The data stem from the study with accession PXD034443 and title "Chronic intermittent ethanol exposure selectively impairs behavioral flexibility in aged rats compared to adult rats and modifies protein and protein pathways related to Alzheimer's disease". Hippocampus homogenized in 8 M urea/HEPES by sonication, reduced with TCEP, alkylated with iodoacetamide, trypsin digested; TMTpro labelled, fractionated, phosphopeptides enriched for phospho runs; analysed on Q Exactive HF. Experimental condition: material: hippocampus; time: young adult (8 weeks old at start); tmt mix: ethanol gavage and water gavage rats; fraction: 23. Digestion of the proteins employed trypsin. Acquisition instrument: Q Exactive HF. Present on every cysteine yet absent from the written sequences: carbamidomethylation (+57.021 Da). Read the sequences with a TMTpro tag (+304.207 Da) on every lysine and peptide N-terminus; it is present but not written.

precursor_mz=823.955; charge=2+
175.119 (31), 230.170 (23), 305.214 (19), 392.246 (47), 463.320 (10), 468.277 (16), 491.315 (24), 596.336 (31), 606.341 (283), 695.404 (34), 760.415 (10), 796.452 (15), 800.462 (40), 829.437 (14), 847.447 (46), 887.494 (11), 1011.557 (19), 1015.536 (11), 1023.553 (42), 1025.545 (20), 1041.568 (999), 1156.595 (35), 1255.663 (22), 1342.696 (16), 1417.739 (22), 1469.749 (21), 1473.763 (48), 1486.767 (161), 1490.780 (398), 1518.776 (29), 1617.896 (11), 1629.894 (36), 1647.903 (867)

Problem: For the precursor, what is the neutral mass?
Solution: Multiplying (m/z − 1.00728) by 2 gives a neutral mass of 1645.895 Da.

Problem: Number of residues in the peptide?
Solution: Length: 14 residues.

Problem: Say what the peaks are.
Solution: 175.12 (y1); 305.21 (cleaved tag); 392.25 (b1); 463.32 (a2); 491.32 (b2); 606.34 (b3); 760.42 (b5); 800.46 (y8); 829.44 (b6-18); 847.45 (b6); 887.49 (y9); 1015.54 (b8); 1023.55 (y11-18); 1041.57 (y11); 1156.60 (y12); 1255.66 (y13)

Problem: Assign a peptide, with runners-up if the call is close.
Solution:
- SVDPGSPASLSGLR 0.99